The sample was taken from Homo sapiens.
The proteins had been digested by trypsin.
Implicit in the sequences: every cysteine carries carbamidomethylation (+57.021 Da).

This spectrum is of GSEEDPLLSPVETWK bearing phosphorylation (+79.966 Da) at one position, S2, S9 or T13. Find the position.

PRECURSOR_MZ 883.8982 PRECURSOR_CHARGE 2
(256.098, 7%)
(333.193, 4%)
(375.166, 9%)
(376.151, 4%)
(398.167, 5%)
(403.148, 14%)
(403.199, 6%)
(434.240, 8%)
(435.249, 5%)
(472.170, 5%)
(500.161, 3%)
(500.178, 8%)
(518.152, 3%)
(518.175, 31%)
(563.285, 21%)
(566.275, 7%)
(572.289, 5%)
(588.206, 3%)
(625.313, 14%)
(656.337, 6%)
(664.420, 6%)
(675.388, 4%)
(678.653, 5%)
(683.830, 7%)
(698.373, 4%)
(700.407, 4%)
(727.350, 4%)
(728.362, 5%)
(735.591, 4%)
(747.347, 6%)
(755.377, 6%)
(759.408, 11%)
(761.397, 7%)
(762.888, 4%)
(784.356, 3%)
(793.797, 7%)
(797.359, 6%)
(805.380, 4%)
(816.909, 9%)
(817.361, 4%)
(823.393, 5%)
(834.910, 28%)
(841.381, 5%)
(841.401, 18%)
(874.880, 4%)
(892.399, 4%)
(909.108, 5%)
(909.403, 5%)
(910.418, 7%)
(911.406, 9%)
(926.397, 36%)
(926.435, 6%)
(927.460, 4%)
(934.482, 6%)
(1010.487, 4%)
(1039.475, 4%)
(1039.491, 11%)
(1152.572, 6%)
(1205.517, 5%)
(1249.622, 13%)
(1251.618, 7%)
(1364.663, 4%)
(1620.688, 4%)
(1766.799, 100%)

The peptide is GSEEDPLLS[+79.9663]PVETWK, with the modification on S9. ion(s): y_3 at 434.240, y_4 at 563.285 and y_6 at 759.408 | fits: S9 | does not fit: T13. The modification must be on S9, not on S2, to fit b_5 at 518.175, b_8 at 841.401 and y_7 at 926.397.

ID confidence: 0.99
Assigned peaks: precursor 1766.799 | y_7 926.397 | b_5 518.175 | precursor-H3PO4++ 834.910 | y_4 563.285 | b_8 841.401 | y_10++ 625.313 | b_4 403.148 | y_10 1249.622 | y_8 1039.491 | y_6 759.408 | y_3 434.240 | b_3-H2O 256.098 | b_9-H3PO4 910.418 | y_12++ 747.347 | y_9 1152.572 | b_8-H2O 823.393 | y_13-H3PO4++ 762.888 | y_12-H3PO4++ 698.373 | y_11 1364.663 | b_14 1620.688 | y_2 333.193 | b_5-H2O 500.161